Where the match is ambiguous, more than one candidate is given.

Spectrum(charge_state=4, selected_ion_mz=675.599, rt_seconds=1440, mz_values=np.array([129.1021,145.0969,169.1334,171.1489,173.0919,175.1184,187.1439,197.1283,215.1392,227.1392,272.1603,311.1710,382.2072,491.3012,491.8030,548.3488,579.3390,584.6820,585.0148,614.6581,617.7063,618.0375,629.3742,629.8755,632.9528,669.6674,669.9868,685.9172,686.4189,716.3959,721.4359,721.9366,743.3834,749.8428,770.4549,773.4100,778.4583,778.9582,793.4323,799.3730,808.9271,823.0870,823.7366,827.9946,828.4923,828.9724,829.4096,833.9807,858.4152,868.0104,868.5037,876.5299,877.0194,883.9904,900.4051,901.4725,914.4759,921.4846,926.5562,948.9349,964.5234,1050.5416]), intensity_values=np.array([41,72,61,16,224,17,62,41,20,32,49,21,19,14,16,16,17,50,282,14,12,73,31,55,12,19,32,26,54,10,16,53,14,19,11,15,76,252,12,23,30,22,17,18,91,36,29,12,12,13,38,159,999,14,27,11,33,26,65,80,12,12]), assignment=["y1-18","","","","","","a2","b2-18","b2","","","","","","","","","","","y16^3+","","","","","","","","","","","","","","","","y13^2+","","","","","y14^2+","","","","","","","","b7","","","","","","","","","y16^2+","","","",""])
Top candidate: TLEEKQEPQADESRLAQGLWSRK (prob. 60%)

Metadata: Sample: Akkermansia muciniphila ATCC BAA-835. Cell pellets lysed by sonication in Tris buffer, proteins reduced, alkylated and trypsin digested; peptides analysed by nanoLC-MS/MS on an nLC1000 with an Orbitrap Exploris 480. Sample conditions: strain: MucT (ATCC BAA-835); material: cells; medium: basal medium; treatment: vehicle control; time: 21 h. Protease: trypsin. Instrument: Orbitrap Exploris 480, HCD.